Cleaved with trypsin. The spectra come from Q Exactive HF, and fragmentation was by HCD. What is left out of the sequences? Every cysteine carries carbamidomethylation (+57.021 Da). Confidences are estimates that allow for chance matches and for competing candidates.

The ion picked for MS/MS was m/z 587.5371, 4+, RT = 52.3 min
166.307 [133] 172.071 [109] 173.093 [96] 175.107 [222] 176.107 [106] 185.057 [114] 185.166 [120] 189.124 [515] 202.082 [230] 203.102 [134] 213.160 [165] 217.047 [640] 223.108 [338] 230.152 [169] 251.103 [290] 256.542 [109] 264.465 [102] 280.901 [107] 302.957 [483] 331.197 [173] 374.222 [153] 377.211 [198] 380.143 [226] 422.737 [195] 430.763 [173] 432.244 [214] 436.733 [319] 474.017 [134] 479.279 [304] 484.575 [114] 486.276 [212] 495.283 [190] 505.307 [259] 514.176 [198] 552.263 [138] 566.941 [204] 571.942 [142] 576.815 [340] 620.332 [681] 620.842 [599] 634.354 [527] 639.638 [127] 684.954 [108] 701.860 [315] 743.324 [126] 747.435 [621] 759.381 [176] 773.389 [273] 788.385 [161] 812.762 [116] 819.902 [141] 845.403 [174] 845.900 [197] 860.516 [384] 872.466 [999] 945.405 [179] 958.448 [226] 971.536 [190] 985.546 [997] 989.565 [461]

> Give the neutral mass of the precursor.
The neutral mass is 2346.119 Da, from (m/z − 1.00728) × 4.

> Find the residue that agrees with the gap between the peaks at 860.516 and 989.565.
Difference 129.049, in line with glutamate (E) (residue mass 129.043).

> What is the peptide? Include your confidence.
TTKTPEDGDYSYEIIEKTTR [very high, 99%]

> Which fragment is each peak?
y3 +TTR	377.211
y4 +K	505.307
y5 +E	634.354
y6 +I	747.435
y6++	374.222
y7 +I	860.516
y7++	430.763
y8 +E	989.565
y8++	495.283
y9++ +Y	576.815
y10++ +S	620.332
y11++ +Y	701.860
y12++ +D	759.381
y14++ +DG	845.403
y16++ +PE	958.448
b2 +TT	203.102
b3 +K	331.197
b4 +T	432.244
b9	945.405
y8-H2O++	486.276
a2	175.107
internal SYE	380.143
internal PEDGD	514.176
y14++ M+1	845.900